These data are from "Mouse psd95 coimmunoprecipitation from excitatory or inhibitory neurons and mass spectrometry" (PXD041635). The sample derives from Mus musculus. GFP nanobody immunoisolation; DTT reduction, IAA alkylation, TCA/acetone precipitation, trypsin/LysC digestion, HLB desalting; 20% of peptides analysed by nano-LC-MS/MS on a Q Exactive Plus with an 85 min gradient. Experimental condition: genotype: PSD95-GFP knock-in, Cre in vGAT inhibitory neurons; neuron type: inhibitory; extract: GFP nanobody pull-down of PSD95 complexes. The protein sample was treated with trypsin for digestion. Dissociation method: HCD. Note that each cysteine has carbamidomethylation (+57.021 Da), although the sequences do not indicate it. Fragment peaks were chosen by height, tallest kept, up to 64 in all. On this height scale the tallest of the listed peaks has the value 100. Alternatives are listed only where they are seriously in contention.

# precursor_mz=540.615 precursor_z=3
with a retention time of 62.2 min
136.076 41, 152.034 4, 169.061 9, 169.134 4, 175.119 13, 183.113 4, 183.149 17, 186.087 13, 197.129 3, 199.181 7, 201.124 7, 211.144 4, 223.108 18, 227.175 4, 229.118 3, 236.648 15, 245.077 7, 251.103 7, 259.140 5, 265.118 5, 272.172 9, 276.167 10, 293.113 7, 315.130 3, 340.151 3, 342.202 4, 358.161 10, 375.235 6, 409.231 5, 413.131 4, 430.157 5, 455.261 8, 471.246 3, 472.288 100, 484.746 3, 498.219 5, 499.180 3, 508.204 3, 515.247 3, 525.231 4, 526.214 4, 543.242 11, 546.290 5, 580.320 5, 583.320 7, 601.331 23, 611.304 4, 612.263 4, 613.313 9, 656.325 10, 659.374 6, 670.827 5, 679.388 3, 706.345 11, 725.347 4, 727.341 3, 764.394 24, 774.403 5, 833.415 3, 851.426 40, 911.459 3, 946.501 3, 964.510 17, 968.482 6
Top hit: GQEDLILSYEPVTR
Confidence in the match: 99%
Matched intensity: 79%
Backbone bonds with an ion: 12 of 13
Species: Mus musculus
Measured neutral mass: 1618.823 Da
Residues the ladder does not order: G1-Q2
Peak annotations:
136.076 41 imm(Y), 152.034 4 ?, 169.061 9 b2-NH3, 169.134 4 PV-CO internal, 175.119 13 y1, 183.113 4 LS-H2O internal, 183.149 17 ?, 186.087 13 b2, 197.129 3 PV internal, 199.181 7 LI-CO internal, 201.124 7 LS internal, 211.144 4 ?, 223.108 18 SY-CO internal, 227.175 4 LI internal, 229.118 3 DL internal, 236.648 15 y4 2+, 245.077 7 ED internal, 251.103 7 SY internal, 259.140 5 y2-NH3, 265.118 5 YE-CO internal, 272.172 9 ?, 276.167 10 y2, 293.113 7 YE internal, 315.130 3 b3, 340.151 3 EDL-H2O internal, 342.202 4 DLI internal, 358.161 10 EDL internal, 375.235 6 y3, 409.231 5 ?, 413.131 4 b4-NH3, 430.157 5 b4, 455.261 8 y4-NH3, 471.246 3 EDLI internal, 472.288 100 y4, 484.746 3 ?, 498.219 5 ?, 499.180 3 ?, 508.204 3 ?, 515.247 3 a5, 525.231 4 b5-H2O, 526.214 4 b5-NH3, 543.242 11 b5, 546.290 5 ?, 580.320 5 ?, 583.320 7 y5-H2O, 601.331 23 y5, 611.304 4 ?, 612.263 4 ?, 613.313 9 ?, 656.325 10 b6, 659.374 6 ?, 670.827 5 ?, 679.388 3 ?, 706.345 11 ?, 725.347 4 ?, 727.341 3 ?, 764.394 24 y6, 774.403 5 ?, 833.415 3 y7-H2O, 851.426 40 y7, 911.459 3 ?, 946.501 3 y8-H2O, 964.510 17 y8, 968.482 6 ?